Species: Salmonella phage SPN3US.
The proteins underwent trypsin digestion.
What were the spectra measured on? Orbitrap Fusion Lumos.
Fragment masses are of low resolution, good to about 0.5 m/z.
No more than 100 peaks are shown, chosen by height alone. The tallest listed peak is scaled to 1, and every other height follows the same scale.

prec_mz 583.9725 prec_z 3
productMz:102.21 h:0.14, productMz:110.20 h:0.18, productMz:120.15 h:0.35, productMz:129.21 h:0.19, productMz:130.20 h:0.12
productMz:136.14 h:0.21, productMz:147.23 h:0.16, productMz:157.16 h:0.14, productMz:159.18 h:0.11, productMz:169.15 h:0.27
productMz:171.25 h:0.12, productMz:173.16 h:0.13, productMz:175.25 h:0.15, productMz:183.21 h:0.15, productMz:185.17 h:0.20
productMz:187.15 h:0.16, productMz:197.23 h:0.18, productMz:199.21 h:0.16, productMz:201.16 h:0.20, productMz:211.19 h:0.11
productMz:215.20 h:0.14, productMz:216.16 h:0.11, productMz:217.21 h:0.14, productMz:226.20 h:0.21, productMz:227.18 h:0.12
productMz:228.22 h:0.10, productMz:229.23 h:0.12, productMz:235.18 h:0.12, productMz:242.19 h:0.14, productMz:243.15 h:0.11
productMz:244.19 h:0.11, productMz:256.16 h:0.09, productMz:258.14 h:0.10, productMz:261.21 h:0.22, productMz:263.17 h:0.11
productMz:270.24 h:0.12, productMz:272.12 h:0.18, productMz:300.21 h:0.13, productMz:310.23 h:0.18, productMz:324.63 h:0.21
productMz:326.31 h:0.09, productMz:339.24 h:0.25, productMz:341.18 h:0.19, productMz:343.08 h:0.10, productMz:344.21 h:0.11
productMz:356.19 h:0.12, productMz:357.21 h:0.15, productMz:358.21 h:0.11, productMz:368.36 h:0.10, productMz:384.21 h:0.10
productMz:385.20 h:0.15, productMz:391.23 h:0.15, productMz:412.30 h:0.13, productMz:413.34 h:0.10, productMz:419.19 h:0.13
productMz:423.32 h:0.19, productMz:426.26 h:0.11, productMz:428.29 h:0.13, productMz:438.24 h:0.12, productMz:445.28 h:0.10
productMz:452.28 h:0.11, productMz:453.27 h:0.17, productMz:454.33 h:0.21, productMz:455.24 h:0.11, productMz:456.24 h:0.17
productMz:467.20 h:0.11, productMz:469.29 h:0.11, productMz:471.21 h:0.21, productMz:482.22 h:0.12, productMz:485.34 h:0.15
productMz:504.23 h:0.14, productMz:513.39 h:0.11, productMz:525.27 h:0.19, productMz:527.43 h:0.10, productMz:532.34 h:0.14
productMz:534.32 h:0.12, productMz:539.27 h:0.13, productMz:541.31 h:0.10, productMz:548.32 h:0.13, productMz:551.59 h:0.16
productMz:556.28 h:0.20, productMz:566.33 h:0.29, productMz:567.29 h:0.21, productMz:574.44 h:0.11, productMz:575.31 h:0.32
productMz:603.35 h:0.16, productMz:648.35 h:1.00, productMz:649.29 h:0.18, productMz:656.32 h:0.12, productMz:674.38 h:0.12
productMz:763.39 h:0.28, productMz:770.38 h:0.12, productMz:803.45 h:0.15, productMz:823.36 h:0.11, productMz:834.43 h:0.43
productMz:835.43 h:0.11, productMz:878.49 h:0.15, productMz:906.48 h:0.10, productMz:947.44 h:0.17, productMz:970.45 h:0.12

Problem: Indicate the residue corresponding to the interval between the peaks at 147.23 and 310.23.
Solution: The gap comes to 163.00. The residue that fits is tyrosine (Y), residue mass 163.06.

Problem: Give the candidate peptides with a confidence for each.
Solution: FDGVLAAELADPQLYK
Probability: 0.99

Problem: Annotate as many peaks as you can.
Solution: 120.15 imm. F, 136.14 imm. Y, 147.23 y1, 263.17 b2, 310.23 y2, 419.19 b4, 423.32 y3, 532.34 b5, 574.44 y10^2, 575.31 a6, 603.35 b6, 648.35 y5, 649.29 y5 M+1, 674.38 b7, 763.39 y6, 803.45 b8, 834.43 y7, 835.43 y7 M+1, 947.44 y8

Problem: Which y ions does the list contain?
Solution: y1, y2, y3, y5, y6, y7, y8 and y10.